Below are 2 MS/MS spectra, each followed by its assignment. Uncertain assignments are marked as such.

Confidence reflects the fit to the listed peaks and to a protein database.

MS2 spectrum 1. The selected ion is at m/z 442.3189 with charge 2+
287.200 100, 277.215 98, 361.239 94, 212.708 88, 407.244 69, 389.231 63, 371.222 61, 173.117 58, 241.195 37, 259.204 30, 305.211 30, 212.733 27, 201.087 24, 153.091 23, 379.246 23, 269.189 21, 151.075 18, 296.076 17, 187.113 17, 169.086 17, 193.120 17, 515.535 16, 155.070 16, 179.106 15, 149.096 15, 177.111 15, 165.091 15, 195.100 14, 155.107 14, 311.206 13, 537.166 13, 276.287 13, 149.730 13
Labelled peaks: none
Putative peptide: no peptide assigned

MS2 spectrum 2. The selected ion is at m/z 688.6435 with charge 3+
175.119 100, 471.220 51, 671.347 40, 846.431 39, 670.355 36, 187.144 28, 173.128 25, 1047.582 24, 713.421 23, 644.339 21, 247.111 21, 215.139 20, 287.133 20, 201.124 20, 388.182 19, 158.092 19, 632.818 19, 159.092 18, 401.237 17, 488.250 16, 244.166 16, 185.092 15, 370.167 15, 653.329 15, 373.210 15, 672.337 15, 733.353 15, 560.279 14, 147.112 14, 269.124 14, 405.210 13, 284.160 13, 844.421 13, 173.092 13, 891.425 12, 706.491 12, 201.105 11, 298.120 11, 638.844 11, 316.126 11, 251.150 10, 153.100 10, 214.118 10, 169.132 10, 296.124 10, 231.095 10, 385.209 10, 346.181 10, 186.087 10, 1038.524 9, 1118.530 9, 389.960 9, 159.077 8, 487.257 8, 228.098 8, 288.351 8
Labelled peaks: none
Putative peptide: unidentified

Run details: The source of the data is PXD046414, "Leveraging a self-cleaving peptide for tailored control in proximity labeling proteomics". Taxonomy: Homo sapiens. Proteins were subjected to digestion with trypsin. These spectra were measured on Q Exactive HF. Fragment m/z values are singly charged equivalents where a charge could be assigned, and as recorded otherwise.